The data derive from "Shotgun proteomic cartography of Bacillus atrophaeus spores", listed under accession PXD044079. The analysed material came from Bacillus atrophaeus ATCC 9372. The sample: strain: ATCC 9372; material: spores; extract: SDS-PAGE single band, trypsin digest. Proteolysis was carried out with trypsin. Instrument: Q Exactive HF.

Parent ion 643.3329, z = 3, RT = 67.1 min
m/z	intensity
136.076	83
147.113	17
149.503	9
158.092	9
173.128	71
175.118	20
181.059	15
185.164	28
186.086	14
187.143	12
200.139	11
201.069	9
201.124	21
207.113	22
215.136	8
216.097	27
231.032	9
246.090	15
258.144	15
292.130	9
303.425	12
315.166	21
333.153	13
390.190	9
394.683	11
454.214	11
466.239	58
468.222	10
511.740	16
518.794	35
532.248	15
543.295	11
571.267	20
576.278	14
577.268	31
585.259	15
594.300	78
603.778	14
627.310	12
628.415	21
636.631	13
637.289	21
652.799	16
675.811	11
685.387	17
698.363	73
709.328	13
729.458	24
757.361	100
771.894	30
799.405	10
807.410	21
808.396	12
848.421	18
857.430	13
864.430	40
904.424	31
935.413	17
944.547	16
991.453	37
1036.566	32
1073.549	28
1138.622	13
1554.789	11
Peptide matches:
1. SINAFPVDRENPGPSSIK [highly likely]
Theoretical neutral mass: 1926.9799 Da; Mass error: -1.6 ppm; Explained intensity: 22%; Protein's organism: Bacillus atrophaeus; Precursor neutral mass: 1926.977 Da
Ion assignments: 147.113 -> y1, 173.128 -> a2, 201.124 -> b2, 315.166 -> b3, 333.153 -> NAF internal, 685.387 -> y7, 698.363 -> y13^2, 771.894 -> y14^2, 807.410 -> y15^2, 864.430 -> y16^2
Likely co-fragmented peptide: NDREKYESFYQSFGR, charge 3, m/z 642.63; its peaks: 175.118 -> y1, 466.239 -> y4, 594.300 -> y5, 757.361 -> y6, 904.424 -> y7